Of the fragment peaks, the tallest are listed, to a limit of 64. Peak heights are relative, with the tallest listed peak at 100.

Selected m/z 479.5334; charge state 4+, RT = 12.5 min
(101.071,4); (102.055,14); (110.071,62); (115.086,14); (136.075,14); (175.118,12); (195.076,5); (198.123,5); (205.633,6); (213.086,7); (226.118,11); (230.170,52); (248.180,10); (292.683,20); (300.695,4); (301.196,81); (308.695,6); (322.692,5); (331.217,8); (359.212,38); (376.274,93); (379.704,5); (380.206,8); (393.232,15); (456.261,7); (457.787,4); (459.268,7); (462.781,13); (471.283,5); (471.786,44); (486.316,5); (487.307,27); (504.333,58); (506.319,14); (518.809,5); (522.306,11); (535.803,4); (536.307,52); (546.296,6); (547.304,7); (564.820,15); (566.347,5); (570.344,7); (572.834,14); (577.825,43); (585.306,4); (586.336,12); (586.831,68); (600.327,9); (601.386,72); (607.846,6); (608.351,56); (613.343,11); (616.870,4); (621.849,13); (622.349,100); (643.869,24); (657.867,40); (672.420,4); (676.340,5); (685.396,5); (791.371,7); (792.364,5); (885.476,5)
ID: (tmt)-EPEK(tmt)ETAAPQK(tmt)
Confidence: secure
Calculated monoisotopic mass: 1914.1031 Da | Bonds covered: 10 of 10 | Protein: Coiled-coil domain containing 137 (CCDC137, A0A8V1ANZ5) | Location: 145-155 | Protein's organism: Gallus gallus | Neutral mass: 1914.104 Da | Residues whose order the peaks leave open: none
Peak assignments:
(101.071,4) (immonium Q); (102.055,14) (immonium E); (110.071,62) (none); (115.086,14) (none); (136.075,14) (none); (175.118,12) (none); (195.076,5) (none); (198.123,5) (int(PQ-CO)); (205.633,6) (none); (213.086,7) (none); (226.118,11) (int(PQ)); (230.170,52) (tag ion); (248.180,10) (none); (292.683,20) (y3-NH3++); (300.695,4) (none); (301.196,81) (y3++); (308.695,6) (none); (322.692,5) (none); (331.217,8) (a1); (359.212,38) (b1); (376.274,93) (y1); (379.704,5) (none); (380.206,8) (none); (393.232,15) (none); (456.261,7) (b2); (457.787,4) (none); (459.268,7) (none); (462.781,13) (b4-H2O++); (471.283,5) (none); (471.786,44) (b4++); (486.316,5) (none); (487.307,27) (y2-NH3); (504.333,58) (y2); (506.319,14) (none); (518.809,5) (none); (522.306,11) (none); (535.803,4) (none); (536.307,52) (b5++); (546.296,6) (none); (547.304,7) (none); (564.820,15) (none); (566.347,5) (none); (570.344,7) (none); (572.834,14) (none); (577.825,43) (b6-H2O++); (585.306,4) (b3); (586.336,12) (none); (586.831,68) (b6++); (600.327,9) (none); (601.386,72) (y3); (607.846,6) (none); (608.351,56) (none); (613.343,11) (b7-H2O++); (616.870,4) (none); (621.849,13) (none); (622.349,100) (b7++); (643.869,24) (none); (657.867,40) (b8++); (672.420,4) (y4); (676.340,5) (none); (685.396,5) (none); (791.371,7) (none); (792.364,5) (none); (885.476,5) (none)

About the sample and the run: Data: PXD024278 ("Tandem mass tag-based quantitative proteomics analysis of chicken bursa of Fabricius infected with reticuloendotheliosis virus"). The sample was obtained from Gallus gallus. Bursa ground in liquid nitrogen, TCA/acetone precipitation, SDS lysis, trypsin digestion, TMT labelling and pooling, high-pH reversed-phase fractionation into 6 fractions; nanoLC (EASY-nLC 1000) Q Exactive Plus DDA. Recorded for this sample: strain: specific-pathogen-free chicken; material: bursa of Fabricius; fraction: 5. Digestion enzyme: trypsin. Tandem mass spectra were obtained on Q Exactive Plus by means of HCD fragmentation.